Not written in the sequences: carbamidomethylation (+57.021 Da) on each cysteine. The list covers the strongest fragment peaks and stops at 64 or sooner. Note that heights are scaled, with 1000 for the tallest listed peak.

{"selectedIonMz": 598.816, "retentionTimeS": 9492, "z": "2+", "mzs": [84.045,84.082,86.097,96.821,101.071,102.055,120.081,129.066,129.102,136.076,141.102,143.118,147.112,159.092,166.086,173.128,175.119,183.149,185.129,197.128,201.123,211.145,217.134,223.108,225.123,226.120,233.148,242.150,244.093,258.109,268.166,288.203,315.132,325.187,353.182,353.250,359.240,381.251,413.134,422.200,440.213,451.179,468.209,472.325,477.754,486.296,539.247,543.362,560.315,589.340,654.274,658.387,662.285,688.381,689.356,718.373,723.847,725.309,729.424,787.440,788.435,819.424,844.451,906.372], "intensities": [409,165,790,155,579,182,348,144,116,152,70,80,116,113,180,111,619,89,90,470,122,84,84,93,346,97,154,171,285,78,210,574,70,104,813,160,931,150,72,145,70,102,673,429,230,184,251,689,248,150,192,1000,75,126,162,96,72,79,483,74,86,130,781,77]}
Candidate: (pyro)-QLQDADAIALR
Conf.: 99%
Calculated mass: 1195.6197 Da
Intensity explained: 70%
Cleavages seen: 9 of 10
Ions assigned: a1 84.05 | L/I immonium 86.10 | Q immonium 101.07 | y1 175.12 | int AI 185.13 | a2 197.13 | b2 225.12 | int LQ 242.15 | int QD 244.09 | int ADA 258.11 | y2 288.20 | int QDA 315.13 | a3 325.19 | b3 353.18 | y3 359.24 | a4 440.21 | b4-NH3 451.18 | b4 468.21 | y4 472.33 | y9-H2O²⁺ 477.75 | b5 539.25 | y5 543.36 | b6 654.27 | y6 658.39 | b7 725.31 | y7 729.42 | y8 844.45

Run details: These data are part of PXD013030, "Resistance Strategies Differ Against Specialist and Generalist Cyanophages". Conditions of this sample: organism: Synechococcus; treatment: uninfected. Protease used: trypsin. Instrument and fragmentation method: Q Exactive, HCD.